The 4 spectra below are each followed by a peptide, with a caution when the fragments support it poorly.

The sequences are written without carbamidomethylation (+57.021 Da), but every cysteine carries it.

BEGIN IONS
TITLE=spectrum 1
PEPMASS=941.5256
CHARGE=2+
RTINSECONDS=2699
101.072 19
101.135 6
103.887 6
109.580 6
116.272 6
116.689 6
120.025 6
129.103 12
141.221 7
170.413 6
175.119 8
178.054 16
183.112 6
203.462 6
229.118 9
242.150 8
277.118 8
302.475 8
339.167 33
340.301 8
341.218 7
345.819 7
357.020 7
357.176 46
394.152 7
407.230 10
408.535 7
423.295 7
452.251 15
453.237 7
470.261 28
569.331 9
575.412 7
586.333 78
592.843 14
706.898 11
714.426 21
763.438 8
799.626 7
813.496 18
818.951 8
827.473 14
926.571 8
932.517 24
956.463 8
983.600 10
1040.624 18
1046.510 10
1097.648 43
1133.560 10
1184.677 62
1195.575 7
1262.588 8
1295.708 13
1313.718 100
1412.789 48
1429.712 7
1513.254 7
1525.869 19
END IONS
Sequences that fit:
1) GTTPIVTWLLTEIPAGGR	0.55
2) anything else	0.45
Fragment assignments: 175.12 y1, 1313.72 y12, 1412.79 y13, 706.90 y13++, 1525.87 y14, 763.44 y14++, 357.18 b4, 470.26 b5, 569.33 b6, 1295.71 y12-H2O, 339.17 b4-H2O, 452.25 b5-H2O, 932.52 precursor-H2O++

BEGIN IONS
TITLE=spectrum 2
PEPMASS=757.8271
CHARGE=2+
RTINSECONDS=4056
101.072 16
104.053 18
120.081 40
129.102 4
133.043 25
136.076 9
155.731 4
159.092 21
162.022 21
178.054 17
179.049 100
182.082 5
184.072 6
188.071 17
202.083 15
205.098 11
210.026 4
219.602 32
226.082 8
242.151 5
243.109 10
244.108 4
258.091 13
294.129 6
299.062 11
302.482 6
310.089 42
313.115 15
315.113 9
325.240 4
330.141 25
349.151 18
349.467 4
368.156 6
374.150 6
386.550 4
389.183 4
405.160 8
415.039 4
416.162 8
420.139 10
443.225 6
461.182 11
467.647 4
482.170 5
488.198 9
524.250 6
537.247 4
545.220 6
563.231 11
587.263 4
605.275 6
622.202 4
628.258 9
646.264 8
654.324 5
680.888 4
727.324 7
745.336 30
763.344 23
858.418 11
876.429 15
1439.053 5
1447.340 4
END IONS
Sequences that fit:
1) TGPCFTVISNQMC	0.99
Theoretical neutral mass: 1513.6364 Da; Backbone bonds with an ion: 6 of 12; Peptide ends: one end was not made by the enzyme
Fragment assignments: 179.05 y1, 310.09 y2, 416.16 b4, 563.23 b5, 763.34 b7, 876.43 b8, 420.14 y3-H2O, 622.20 y5-NH3, 545.22 b5-H2O, 646.26 b6-H2O, 745.34 b7-H2O, 858.42 b8-H2O, 315.11 int GPC, 330.14 int SNQ, 374.15 int NQM, 405.16 int PCF, 443.23 int ISNQ, 461.18 int SNQM, 605.28 int PCFTV, 101.07 imm Q, 104.05 imm M, 120.08 imm F, 133.04 imm C(cam)

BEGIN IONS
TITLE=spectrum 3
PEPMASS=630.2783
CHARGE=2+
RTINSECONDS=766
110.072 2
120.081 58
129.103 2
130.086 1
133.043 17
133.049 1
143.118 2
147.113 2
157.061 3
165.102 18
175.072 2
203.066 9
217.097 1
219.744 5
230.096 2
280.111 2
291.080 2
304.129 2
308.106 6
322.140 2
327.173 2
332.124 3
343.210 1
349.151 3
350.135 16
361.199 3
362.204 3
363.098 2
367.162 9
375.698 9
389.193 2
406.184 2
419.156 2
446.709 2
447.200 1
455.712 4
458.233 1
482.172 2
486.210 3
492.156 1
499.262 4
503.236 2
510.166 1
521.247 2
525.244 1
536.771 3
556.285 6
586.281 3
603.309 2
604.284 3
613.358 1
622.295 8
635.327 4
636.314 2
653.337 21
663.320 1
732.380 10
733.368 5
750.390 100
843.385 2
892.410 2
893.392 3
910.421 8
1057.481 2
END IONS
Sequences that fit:
1) SDFCPPGHNTK	0.99
Theoretical neutral mass: 1258.5401 Da; Backbone bonds with an ion: 8 of 10; Peptide ends: one end was not made by the enzyme
Fragment assignments: 147.11 y1, 362.20 y3, 499.26 y4, 556.29 y5, 653.34 y6, 327.17 y6++, 750.39 y7, 375.70 y7++, 910.42 y8, 455.71 y8++, 1057.48 y9, 203.07 b2, 350.14 b3, 510.17 b4, 129.10 y1-H2O, 130.09 y1-NH3, 635.33 y6-H2O, 636.31 y6-NH3, 732.38 y7-H2O, 733.37 y7-NH3, 892.41 y8-H2O, 893.39 y8-NH3, 446.71 y8-H2O++, 447.20 y8-NH3++, 332.12 b3-H2O, 492.16 b4-H2O, 175.07 a2, 322.14 a3, 482.17 a4, 280.11 int FC-CO, 308.11 int FC, 389.19 int PPGH, 406.18 int PGHN, 503.24 int PPGHN, 604.28 int PPGHNT, 110.07 imm H, 120.08 imm F, 133.04 imm C(cam)

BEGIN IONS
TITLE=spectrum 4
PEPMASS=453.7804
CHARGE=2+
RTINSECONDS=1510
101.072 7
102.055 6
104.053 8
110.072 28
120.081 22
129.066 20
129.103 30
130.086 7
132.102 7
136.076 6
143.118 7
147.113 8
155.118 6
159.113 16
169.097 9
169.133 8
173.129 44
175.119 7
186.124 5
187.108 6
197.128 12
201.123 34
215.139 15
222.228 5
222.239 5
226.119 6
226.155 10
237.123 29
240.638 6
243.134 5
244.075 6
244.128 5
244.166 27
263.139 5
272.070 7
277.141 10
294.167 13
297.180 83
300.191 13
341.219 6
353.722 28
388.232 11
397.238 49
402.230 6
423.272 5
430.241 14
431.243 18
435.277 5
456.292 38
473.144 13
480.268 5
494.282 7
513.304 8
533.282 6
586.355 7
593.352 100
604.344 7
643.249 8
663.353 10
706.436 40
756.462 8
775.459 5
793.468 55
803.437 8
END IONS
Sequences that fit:
1) LSLHRPAL	0.99
Theoretical neutral mass: 905.5447 Da; Backbone bonds with an ion: 6 of 7; Peptide ends: one end was not made by the enzyme
Fragment assignments: 132.10 y1, 300.19 y3, 456.29 y4, 593.35 y5, 297.18 y5++, 706.44 y6, 353.72 y6++, 793.47 y7, 397.24 y7++, 201.12 b2, 775.46 b7, 388.23 b7++, 173.13 a2, 169.10 int PA, 294.17 int HR, 494.28 int SLHR, 110.07 imm H

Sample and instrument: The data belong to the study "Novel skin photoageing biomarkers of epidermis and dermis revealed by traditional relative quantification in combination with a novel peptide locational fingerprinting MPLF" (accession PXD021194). Biological source: Homo sapiens. For digestion, trypsin was used. Tandem mass spectra were obtained on Q Exactive.